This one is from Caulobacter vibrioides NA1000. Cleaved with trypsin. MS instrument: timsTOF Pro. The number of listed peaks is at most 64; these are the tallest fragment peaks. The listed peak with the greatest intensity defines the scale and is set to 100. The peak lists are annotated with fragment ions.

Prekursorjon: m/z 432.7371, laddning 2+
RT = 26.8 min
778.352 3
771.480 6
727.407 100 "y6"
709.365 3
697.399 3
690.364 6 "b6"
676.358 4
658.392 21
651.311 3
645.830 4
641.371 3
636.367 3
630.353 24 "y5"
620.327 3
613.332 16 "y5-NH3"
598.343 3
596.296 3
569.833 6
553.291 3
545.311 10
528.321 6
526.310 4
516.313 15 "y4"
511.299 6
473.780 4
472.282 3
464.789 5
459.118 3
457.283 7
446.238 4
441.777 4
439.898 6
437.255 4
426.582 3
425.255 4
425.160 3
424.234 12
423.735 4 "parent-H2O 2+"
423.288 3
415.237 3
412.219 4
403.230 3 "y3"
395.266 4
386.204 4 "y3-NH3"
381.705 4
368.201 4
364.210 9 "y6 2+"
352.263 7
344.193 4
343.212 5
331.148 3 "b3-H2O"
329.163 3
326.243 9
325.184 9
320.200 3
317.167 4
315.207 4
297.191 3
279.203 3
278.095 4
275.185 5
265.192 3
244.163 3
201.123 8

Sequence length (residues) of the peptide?
Number of residues: 7.

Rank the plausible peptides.
HPNIEVR (almost certain)